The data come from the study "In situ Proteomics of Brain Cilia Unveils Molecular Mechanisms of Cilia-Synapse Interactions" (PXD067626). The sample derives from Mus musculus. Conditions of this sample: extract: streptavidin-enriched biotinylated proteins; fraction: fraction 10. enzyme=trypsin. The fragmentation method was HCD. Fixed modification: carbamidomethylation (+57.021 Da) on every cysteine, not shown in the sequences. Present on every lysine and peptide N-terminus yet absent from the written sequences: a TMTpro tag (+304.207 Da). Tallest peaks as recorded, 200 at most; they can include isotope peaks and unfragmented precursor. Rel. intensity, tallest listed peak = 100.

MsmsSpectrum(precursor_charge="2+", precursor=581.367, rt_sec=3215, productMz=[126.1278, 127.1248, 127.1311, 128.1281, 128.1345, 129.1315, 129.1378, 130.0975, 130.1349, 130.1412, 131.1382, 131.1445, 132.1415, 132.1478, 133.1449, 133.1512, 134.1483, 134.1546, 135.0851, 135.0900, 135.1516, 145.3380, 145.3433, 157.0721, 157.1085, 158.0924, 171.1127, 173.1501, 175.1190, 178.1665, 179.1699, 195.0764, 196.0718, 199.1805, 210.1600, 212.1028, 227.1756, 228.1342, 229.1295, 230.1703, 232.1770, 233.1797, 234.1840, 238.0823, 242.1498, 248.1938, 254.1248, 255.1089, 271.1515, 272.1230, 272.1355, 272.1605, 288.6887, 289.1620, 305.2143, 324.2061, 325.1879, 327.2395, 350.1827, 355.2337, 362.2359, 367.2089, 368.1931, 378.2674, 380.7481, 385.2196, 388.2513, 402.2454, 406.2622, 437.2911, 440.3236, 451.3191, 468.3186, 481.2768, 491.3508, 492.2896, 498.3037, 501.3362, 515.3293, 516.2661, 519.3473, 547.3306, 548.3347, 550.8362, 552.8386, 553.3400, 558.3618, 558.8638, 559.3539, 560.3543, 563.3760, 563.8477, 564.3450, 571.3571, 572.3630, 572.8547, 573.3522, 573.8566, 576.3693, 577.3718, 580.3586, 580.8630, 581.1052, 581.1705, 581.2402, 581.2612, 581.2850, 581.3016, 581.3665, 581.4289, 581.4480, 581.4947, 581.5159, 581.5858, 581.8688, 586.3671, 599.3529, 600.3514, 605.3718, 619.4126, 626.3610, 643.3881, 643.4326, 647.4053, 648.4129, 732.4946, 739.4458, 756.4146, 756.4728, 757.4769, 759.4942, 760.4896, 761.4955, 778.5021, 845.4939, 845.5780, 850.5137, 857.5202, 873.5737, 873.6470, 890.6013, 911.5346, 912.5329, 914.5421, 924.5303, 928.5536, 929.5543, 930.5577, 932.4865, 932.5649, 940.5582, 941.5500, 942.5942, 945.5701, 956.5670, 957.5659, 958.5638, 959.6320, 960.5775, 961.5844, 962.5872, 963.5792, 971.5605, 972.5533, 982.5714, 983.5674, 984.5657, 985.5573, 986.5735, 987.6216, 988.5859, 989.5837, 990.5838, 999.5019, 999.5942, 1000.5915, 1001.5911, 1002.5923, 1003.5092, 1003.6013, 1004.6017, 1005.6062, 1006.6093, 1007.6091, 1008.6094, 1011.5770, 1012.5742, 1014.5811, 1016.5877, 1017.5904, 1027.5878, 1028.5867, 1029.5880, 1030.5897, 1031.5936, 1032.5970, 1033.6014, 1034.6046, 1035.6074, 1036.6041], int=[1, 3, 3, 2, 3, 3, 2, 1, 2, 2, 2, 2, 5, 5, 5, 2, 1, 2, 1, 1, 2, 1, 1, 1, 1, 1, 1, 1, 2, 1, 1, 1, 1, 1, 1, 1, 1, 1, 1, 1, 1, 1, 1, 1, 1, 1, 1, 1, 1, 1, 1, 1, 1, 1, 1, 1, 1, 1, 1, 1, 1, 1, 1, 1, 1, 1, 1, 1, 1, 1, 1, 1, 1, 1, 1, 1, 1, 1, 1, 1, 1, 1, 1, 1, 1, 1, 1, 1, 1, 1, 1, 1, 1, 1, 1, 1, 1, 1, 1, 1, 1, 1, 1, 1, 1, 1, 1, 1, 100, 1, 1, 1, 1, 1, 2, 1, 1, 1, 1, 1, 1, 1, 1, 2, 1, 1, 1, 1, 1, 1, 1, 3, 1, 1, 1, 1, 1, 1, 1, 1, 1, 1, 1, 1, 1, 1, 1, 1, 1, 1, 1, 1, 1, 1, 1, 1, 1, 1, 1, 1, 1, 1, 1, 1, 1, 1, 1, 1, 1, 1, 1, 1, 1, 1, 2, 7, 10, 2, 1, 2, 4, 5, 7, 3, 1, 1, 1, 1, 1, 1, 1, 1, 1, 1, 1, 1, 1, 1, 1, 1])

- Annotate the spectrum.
  175.12: y1 +R; 289.16: y2 +N; 402.25: y3 +L; 515.33: y4 +I; 586.37: y5 +A; 643.39: y6 +G; 756.47: y7 +L; 406.26: b1 +T; 519.35: b2 +L; 576.37: b3 +G; 647.41: b4 +A; 760.49: b5 +I; 873.57: b6 +L; 987.62: b7 +N; 157.11: y1-H2O; 158.09: y1-NH3; 271.15: y2-H2O; 272.14: y2-NH3; 385.22: y3-NH3; 498.30: y4-NH3; 626.36: y6-NH3; 739.45: y7-NH3; 501.34: b2-H2O; 558.36: b3-H2O; 378.27: a1; 491.35: a2; 619.41: a4; 732.49: a5; 845.58: a6; 572.36: prec-H2O²⁺; 572.85: prec-NH3²⁺; 581.37: prec²⁺; 242.15: internal LGA; 355.23: internal LGAI; 305.21: intact tag; 126.13: reporter; 127.12: reporter; 127.13: reporter; 128.13: reporter; 128.13: reporter; 129.13: reporter; 129.14: reporter; 130.13: reporter; 130.14: reporter; 131.14: reporter; 131.14: reporter; 132.14: reporter; 132.15: reporter; 133.14: reporter; 133.15: reporter; 134.15: reporter; 134.15: reporter; 135.15: reporter; 573.35: prec-NH3²⁺ 13C; 573.86: prec-NH3²⁺ 13C2; 577.37: b3 13C; 648.41: b4 13C; 757.48: y7 13C; 761.50: b5 13C

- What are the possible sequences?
  TLGAILNR [near certain]

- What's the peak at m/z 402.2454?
  m/z 402.2454 = y3; the last 3 residues (LNR), charge 1+.

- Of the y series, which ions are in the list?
  y1, y2, y3, y4, y5, y6 and y7.